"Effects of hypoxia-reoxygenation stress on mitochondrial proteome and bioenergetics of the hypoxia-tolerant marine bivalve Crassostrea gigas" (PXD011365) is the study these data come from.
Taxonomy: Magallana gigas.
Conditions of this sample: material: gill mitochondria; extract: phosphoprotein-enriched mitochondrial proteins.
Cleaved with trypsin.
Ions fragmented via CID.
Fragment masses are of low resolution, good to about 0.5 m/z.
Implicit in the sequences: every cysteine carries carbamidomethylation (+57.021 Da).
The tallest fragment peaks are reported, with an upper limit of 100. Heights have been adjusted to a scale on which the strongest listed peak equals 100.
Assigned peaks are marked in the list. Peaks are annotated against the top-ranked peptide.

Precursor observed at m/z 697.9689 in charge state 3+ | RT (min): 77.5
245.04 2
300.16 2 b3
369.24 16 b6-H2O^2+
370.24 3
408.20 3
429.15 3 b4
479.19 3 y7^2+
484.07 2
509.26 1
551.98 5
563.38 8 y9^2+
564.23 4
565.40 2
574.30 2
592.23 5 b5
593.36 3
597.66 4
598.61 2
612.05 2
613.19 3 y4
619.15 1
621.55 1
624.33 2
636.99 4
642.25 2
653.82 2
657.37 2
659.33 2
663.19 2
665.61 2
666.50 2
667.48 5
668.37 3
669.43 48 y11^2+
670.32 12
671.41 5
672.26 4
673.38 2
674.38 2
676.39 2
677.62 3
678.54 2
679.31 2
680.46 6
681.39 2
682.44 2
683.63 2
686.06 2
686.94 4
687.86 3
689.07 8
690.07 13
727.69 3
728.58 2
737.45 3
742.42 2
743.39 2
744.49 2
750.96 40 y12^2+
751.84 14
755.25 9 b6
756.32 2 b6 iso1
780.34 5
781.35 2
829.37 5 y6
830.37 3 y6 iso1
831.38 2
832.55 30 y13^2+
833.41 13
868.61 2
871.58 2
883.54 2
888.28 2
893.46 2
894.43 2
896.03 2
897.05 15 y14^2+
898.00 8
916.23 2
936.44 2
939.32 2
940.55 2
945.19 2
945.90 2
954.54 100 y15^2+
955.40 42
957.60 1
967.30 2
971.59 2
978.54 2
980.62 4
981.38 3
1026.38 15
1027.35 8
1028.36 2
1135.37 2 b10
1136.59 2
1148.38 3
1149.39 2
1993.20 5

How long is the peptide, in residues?
It has 17 residues.

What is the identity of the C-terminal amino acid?
That is arginine (R).

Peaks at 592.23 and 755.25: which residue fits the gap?
The interval measures 163.02 and matches tyrosine (Y), residue mass 163.06.

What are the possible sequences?
AIDEYYPDPAKSEDYCR (confidence 0.99)